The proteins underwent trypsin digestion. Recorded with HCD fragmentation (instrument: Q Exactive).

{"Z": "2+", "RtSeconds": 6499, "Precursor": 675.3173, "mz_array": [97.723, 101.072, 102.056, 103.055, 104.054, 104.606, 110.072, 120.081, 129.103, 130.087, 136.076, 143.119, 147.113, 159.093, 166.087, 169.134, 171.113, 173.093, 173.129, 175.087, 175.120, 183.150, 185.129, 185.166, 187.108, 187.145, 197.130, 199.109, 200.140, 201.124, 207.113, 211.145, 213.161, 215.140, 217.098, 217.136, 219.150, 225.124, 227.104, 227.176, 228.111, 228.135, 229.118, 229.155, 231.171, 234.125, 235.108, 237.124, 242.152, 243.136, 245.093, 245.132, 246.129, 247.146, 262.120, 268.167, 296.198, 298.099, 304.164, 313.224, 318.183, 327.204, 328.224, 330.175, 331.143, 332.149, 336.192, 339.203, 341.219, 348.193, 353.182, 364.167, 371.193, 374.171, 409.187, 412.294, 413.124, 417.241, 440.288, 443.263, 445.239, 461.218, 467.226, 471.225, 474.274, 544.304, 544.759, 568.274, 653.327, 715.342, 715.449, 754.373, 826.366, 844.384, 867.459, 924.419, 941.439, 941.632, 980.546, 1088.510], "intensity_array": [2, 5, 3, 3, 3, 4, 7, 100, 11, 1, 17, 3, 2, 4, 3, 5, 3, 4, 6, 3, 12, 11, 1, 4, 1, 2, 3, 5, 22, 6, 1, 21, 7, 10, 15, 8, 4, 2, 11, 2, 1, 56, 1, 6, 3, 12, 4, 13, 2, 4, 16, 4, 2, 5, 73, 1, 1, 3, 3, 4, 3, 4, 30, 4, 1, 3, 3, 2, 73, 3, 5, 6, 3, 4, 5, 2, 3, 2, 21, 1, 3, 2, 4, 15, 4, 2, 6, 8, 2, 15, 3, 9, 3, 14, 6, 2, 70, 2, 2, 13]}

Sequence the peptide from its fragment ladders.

The 2+ precursor at m/z 675.3173 corresponds to a neutral mass of 1348.620 Da.

Reading from the C-terminal end, the y series starts at water plus a proton (19.018):
y1 175.120: +156.102 = R
y2 304.164: +129.044 = E
y3 467.226: +163.062 = Y
y4 568.274: +101.048 = T
y5 715.342: +147.068 = F
y6 844.384: +129.042 = E
y7 941.439: +97.055 = P
y8 1088.510: +147.071 = F
End of the y ladder to MH+: 261.12 = a gap (could be F + N, in either order)

In the b series, reading runs from the N-terminus and begins at a proton (1.007):
b2 262.120: +261.113 = a gap (could be F + N, in either order)
b3 409.187: +147.067 = F

What the steps support is <261.113>FPEFTYER; they leave the rest open.

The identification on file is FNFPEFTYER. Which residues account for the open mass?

- FN: calculated 261.111, observed 261.113
Whole peptide: calculated 1348.609 Da, measured 1348.620.

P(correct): 99%
Fragment matches:
imm F	120.081
b2	262.120
y7	941.439
imm Y	136.076
b2-NH3	245.093
y5	715.342
y7++	471.225
y6	844.384
y8	1088.510
a2	234.125
y1	175.120
PE internal	227.104
y4	568.274
y8++	544.759
PE-CO internal	199.109
b3	409.187
FPE internal	374.171
y3	467.226
imm E	102.056
y2	304.164
y6-H2O	826.366
y7-NH3	924.419